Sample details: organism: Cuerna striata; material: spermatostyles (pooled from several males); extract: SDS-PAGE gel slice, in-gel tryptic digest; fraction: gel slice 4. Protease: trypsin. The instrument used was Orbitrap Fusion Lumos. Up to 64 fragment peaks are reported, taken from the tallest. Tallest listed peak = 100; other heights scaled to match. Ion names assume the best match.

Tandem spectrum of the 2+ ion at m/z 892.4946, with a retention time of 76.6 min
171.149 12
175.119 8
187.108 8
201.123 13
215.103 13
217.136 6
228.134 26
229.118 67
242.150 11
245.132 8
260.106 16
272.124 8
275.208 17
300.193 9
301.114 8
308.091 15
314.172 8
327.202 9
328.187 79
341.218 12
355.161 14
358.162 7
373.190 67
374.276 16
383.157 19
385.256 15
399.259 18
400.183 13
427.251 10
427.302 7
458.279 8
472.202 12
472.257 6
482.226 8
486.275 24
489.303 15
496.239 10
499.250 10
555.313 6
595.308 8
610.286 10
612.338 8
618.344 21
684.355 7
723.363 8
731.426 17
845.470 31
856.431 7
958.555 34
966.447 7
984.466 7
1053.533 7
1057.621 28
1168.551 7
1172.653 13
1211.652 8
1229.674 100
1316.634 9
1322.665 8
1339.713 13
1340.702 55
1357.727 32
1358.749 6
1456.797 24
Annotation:
- 187.108: DV-CO internal
- 201.123: a2
- 215.103: DV internal
- 228.134: VQ internal
- 229.118: b2
- 272.124: GDV internal
- 275.208: y2
- 300.193: a3
- 301.114: QGD internal
- 314.172: DVV internal
- 327.202: VVQ internal
- 328.187: b3
- 341.218: LNI internal
- 358.162: IED internal
- 374.276: y3
- 399.259: a4
- 400.183: VQGD internal
- 427.251: b4
- 472.202: NIED internal
- 489.303: y4
- 555.313: b5
- 595.308: b6-NH3
- 612.338: b6
- 618.344: y5
- 731.426: y6
- 845.470: y7
- 958.555: y8
- 1057.621: y9
- 1172.653: y10
- 1211.652: y11-H2O
- 1229.674: y11
- 1339.713: y12-H2O
- 1340.702: y12-NH3
- 1357.727: y12
- 1456.797: y13
Possible peptides:
- IDVVQGDVLNIEDVKK | almost certain
Mods: none
Molecular formula: C78H134N20O27
Error: +1.1 ppm
Matched intensity: 69%
Cleavages seen: 13 of 15
Order not shown by the fragments: I1-D2